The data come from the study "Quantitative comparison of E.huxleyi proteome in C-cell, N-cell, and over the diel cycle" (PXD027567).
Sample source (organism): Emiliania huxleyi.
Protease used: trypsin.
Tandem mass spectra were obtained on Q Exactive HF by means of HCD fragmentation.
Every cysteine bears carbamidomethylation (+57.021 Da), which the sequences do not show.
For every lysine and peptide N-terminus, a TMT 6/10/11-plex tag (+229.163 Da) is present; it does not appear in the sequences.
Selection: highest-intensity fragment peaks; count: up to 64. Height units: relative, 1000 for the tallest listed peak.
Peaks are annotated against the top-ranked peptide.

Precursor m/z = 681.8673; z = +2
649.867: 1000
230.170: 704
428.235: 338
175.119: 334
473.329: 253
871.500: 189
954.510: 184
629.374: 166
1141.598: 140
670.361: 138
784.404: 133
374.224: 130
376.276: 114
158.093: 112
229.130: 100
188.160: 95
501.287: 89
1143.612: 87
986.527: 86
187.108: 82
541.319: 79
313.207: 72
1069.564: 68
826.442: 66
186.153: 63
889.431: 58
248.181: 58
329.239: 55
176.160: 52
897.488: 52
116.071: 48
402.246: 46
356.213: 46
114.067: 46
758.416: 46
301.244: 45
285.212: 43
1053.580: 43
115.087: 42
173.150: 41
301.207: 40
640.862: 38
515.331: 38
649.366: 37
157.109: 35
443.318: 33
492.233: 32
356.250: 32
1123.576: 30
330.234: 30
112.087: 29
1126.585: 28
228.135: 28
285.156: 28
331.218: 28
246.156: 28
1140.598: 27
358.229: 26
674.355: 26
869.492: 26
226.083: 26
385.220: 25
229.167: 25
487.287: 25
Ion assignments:
y1 +R: 175.119
y2 +A: 246.156
y4 +GV: 402.246
y5 +L: 515.331
y6 +N: 629.374
y7 +E: 758.416
y8 +I: 871.500
y9 +D: 986.527
b2 +M[+15.9949]D: 492.233
y1-H2O: 157.109
y1-NH3: 158.093
y2-NH3: 229.130
y4-NH3: 385.220
b2-CH4SO: 428.235
b3-CH4SO: 541.319
b4-CH4SO: 670.361
b5-CH4SO: 784.404
b6-CH4SO: 897.488
b7-CH4SO: 954.510
b8-CH4SO: 1053.580
precursor-CH4SO^2+: 649.867
imm R-NH3: 112.087
cleaved tag: 230.170
Ranked matches:
1. M[+15.9949]DIENLGVAR (confident)
Modified residues: oxidation on M1 | Monoisotopic mass: 1361.7176 Da | Cleavages seen: 8 of 9 | Organism: Emiliania huxleyi | Observed mass: 1361.720 Da | Order not fixed by the main ion series: G7-V8